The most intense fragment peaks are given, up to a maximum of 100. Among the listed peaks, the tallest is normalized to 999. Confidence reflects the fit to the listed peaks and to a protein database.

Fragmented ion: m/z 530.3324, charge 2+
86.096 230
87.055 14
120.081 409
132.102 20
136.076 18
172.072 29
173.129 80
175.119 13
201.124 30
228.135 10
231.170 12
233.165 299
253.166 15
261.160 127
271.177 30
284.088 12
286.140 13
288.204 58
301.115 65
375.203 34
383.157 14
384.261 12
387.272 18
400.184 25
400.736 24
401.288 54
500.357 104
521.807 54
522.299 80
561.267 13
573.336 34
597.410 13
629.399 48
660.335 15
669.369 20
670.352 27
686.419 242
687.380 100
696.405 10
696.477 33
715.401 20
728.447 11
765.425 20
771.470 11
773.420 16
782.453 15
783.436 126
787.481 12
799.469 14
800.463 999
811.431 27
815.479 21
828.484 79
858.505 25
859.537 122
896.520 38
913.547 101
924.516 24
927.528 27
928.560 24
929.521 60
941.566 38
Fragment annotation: imm L/I (86.096), y1 (132.102), imm Y (136.076), a2 (173.129), b2 (201.124), y5 (597.410), y6 (696.477), a7 (787.481), b7 (815.479), y7 (859.537), b8 (928.560)
Candidate: SLYVRPVLI, highly likely
Modifications: none
Calculated monoisotopic mass: 1058.6488 Da
Mass error: +1.3 ppm
Bonds covered: 5 of 8
Protein: Branched-chain-amino-acid aminotransferase, mitochondrial (BCAT2, O15382)
Stretches of unproven order: S1-L2, R5-V7
Another precursor seems to contribute: FLNGEVIRL, charge 2, m/z 530.81; its peaks: b2 (261.160), y2 (288.204), b3 (375.203), y3 (401.288), y4 (500.357), b5 (561.267), y5 (629.399), b6 (660.335), y6 (686.419), b7 (773.420), y7 (800.463), y8 (913.547), b8 (929.521)

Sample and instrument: Source species: Homo sapiens. Conditions of this sample: run type: fraction series; strain: SK-N-MC expressing HLA-A*02:01; material: cells; health: Ewing sarcoma; treatment: untreated; extract: HLA class I peptides (bb7.2 immunoprecipitation); fraction: 9. Sample preparation did not include digestion with a protease. Acquisition instrument: Orbitrap Fusion.